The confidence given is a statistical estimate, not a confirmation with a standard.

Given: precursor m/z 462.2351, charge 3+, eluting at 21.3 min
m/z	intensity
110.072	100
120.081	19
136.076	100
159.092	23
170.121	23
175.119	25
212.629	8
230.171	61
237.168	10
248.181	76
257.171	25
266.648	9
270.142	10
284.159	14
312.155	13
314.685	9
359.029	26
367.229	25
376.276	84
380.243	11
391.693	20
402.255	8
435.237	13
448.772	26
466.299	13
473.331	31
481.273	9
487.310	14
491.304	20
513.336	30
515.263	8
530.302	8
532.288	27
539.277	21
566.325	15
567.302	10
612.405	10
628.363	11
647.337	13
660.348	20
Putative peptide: [TMT6plex]-GHDWGAPPYR
Confidence: high
Alternatives: -
Theoretical neutral mass: 1383.6887 Da
Cleavages seen: 7 of 9
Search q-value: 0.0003
Measured neutral mass: 1383.683 Da
Residues whose order the peaks leave open: G1-H2, P8-Y9
Interpreted peaks: {"y1": 175.119, "y3": 435.237, "y4": 532.288, "y4^2+": 266.648, "y6": 660.348, "b2^2+": 212.629, "b3": 539.277, "b3^2+": 270.142, "b5^2+": 391.693, "y4-NH3": 515.263, "immonium H": 110.072, "immonium Y": 136.076, "immonium W": 159.092, "intact tag": 230.171}

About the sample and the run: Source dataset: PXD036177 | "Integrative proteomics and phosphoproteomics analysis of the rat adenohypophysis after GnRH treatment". In terms of species, the sample is from Rattus norvegicus. Recorded for this sample: material: adenohypophysis; multiplexed conditions: negative control and GnRH (gonadorelin) treated. Digested with trypsin. The instrument was Q Exactive HF, and the fragmentation method was HCD.